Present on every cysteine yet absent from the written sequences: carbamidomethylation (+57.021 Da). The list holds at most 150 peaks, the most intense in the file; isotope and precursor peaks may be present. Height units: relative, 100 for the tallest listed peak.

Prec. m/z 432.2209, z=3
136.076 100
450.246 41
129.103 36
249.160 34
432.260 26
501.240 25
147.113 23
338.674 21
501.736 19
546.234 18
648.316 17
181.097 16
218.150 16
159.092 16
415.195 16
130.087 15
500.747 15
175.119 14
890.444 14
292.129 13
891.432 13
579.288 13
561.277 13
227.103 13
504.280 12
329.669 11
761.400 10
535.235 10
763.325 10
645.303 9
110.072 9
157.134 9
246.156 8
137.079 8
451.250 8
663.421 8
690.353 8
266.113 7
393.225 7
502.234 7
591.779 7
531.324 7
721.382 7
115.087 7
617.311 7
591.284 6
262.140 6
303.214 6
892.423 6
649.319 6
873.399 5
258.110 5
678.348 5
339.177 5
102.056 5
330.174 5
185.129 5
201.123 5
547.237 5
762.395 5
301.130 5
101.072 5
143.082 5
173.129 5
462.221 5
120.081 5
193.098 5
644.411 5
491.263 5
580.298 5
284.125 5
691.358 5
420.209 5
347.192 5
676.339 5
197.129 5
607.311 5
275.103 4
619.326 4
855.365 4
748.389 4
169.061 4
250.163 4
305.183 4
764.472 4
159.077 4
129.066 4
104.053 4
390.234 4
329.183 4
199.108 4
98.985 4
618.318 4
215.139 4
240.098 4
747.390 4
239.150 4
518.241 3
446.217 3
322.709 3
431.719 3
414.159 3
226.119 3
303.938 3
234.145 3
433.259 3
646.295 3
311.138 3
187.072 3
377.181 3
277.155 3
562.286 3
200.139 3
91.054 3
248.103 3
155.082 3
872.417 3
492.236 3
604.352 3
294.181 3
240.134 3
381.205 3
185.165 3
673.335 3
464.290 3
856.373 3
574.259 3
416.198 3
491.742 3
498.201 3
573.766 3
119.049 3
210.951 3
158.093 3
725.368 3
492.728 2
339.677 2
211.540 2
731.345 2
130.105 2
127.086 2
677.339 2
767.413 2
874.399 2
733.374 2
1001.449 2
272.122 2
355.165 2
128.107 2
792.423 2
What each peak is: Imm-Q = 101.072, Imm-E = 102.056, y1-H2O = 129.103, y1-NH3 = 130.087, y1-H2O iso1 = 130.105, Imm-Y = 136.076, Imm-Y iso1 = 137.079, y1 = 147.113, Imm-W = 159.092, a2 = 249.160, a2 iso1 = 250.163, y2 = 262.140, b2 = 277.155, y6 2+ = 381.205, y3 = 390.234, y8-H2O 2+ = 500.747, y8-NH3 2+ = 501.240, y4 = 504.280, y9 2+ = 591.284, y5-NH3 = 673.335, y5 = 690.353, y5 iso1 = 691.358, y6 = 761.400, y7-H2O = 872.417, y7-NH3 = 873.399, y7-NH3 iso1 = 874.399, y7 = 890.444
Proposed peptides:
  LYQEAWNKDK (confidence 99%)
Molecular formula: C59H87N15O18
Share of listed intensity explained: 34%
Bonds covered: 9 of 9
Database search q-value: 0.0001
Source protein: Nebulin (Neb, A0A571BF58)
Neutral mass: 1293.641 Da
Residues whose order the peaks leave open: none
Likely co-fragmented peptide: REEMVLDDSAK, 3+, precursor 431.54. Ions: y2 = 218.150, y3 = 305.183, b3 = 415.195, y4 = 420.209, y5 = 535.235, b4 = 546.234, b5 = 645.303, y6 = 648.316, y7 = 747.390

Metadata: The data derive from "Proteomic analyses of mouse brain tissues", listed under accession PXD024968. Organism(s): Mus musculus. Digestion protease: trypsin. Instrument = Q Exactive HF; fragmentation = HCD.